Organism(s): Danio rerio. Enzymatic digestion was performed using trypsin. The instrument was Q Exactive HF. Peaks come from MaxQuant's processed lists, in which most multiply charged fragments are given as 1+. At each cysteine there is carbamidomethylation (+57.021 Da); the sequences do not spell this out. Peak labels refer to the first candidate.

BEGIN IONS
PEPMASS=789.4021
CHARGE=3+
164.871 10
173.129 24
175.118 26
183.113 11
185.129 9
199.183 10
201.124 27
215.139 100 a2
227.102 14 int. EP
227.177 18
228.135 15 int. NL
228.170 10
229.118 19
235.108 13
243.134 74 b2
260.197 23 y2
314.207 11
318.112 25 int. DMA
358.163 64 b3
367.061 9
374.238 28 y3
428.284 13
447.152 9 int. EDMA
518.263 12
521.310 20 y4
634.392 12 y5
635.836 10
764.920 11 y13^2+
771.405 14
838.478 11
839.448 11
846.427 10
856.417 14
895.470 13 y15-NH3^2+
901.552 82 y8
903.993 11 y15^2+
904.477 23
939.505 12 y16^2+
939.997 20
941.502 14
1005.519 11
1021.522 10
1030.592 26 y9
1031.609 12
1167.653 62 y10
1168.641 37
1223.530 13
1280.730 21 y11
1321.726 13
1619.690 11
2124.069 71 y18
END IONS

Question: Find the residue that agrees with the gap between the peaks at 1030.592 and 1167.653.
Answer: That is a gap of 137.061, so it matches histidine (H) (residue mass 137.059).

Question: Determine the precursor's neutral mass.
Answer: 2365.184 Da [(m/z − 1.00728) × 3].

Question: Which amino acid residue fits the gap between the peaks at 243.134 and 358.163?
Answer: The gap equals 115.029 and corresponds to aspartate (D), which has a residue mass of 115.027.

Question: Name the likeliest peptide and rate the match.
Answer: IEDMAMFTFLHEPAVLFNLK
Confidence: 0.99

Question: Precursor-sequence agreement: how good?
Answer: The calculated m/z comes out at 789.4023, for an error of -0.2 ppm.